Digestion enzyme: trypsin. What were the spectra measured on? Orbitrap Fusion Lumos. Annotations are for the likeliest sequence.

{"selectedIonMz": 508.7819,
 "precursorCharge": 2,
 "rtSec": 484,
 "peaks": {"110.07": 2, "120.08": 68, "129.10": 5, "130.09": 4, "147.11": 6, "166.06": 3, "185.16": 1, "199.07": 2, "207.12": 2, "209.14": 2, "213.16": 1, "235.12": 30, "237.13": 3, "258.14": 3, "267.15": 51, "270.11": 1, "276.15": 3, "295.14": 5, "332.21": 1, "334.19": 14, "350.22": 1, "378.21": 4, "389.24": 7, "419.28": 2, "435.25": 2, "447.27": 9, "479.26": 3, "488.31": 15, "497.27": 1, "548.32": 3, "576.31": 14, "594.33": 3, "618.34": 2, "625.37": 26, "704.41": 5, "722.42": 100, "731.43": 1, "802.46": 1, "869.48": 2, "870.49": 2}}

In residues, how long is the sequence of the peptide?
The peptide is 8 residues long.

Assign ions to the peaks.
722.42	y(6)
120.08	immonium F
267.15	a(2)
235.12	int(PH)
625.37	y(5)
488.31	y(4)
334.19	int(PHV)
576.31	int(PHVLE)
447.27	int(PHVL)
389.24	y(3)
147.11	y(1)
295.14	b(2)
129.10	y(1)-H2O
704.41	y(6)-H2O
130.09	y(1)-NH3
276.15	y(2)
237.13	int(HV)
479.26	int(HVLE)
258.14	y(2)-H2O
207.12	int(PH-CO)
110.07	immonium H
209.14	int(HV-CO)
435.25	y(7)(2+)
869.48	y(7)
350.22	int(HVL)
213.16	int(VL)
185.16	int(VL-CO)

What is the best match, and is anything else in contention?
FFPHVLEK
Probability correct: 0.99

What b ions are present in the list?
b2.